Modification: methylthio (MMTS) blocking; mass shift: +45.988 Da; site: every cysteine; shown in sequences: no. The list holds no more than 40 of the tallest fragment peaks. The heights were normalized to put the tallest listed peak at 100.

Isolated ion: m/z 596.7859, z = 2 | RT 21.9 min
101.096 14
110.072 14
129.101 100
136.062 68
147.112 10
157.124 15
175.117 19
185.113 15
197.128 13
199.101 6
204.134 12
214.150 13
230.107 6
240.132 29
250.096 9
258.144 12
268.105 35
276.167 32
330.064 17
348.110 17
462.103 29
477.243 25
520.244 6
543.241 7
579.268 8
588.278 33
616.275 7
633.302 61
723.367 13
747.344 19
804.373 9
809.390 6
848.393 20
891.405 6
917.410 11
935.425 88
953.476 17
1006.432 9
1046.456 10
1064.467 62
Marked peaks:
y(1) 175.117
y(2) 276.167
y(5) 633.302
y(6) 747.344
y(7) 848.393
y(8) 935.425
y(9) 1064.467
b(2) 258.144
b(8) 917.410
y(5)-NH3 616.275
y(9)-H2O 1046.456
b(2)-H2O 240.132
b(5)-NH3 543.241
Candidates:
- KESTNPMETR: 0.99
Monoisotopic mass: 1191.5554 Da
Precursor error: +1.6 ppm
Matched intensity: 42%
Bond coverage: 7 of 9
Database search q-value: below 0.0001
Protein match: Prefoldin subunit 3 (PICALML, A0A8V0YTK5)
Taxon: Gallus gallus
Neutral mass: 1191.557 Da
Order not shown by the fragments: P6-E8

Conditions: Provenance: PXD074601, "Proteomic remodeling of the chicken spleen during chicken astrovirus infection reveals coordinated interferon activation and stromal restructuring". Sample organism: Gallus gallus. Recorded for this sample: strain: specific-pathogen-free White Leghorn; material: spleen; time: 4 days post-infection. Protease: trypsin. Acquisition was done on Q Exactive.